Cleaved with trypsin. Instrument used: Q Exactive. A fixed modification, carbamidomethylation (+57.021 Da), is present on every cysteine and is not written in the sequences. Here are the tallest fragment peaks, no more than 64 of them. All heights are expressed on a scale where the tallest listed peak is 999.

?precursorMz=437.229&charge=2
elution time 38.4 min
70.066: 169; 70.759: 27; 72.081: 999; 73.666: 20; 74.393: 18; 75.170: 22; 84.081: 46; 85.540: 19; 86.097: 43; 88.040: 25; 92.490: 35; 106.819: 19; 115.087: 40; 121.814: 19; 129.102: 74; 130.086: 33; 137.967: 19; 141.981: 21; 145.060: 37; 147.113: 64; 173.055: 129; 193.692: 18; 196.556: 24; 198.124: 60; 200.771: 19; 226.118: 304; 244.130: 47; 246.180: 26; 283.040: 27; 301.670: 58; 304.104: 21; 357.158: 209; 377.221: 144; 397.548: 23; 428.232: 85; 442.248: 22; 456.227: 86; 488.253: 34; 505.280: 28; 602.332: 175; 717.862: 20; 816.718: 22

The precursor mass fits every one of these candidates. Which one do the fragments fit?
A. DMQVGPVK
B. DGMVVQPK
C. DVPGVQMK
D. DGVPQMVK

D

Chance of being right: 0.99
Explained peaks: 70.066 imm(P), 72.081 imm(V), 84.081 imm(K-NH3), 88.040 a1, 129.102 y1-H2O, 130.086 y1-NH3, 145.060 a2, 147.113 y1, 173.055 b2, 198.124 internal PQ-CO, 226.118 internal PQ, 244.130 a3, 246.180 y2, 301.670 y5²⁺, 357.158 internal PQM, 377.221 y3, 456.227 internal VPQM, 488.253 y4-NH3, 505.280 y4, 602.332 y5